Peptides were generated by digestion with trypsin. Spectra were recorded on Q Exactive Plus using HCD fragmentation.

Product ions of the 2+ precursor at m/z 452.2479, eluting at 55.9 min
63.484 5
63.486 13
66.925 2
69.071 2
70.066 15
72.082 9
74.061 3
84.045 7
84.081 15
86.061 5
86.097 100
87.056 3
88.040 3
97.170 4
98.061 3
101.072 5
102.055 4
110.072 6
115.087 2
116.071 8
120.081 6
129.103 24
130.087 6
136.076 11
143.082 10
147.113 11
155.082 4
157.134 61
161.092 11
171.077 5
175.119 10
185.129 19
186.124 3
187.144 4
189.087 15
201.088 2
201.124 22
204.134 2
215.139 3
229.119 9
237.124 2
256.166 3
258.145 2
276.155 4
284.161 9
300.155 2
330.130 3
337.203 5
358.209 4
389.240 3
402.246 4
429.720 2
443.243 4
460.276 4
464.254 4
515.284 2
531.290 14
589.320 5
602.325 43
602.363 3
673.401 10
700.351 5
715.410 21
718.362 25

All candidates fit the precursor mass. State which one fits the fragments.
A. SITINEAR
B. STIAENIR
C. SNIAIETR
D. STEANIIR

B.

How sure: 99%
Fragment ions:
ion	m/z
L/I immonium	86.097
y5	602.325
y6	715.410
b2	189.087
y4	531.290
a2	161.092
y1	175.119
b3-H2O	284.161
E-H2O immonium	84.045
b2-H2O	171.077
y3	402.246
prec-H2O++	443.243
y6++	358.209
E immonium	102.055
T immonium	74.061
N immonium	87.056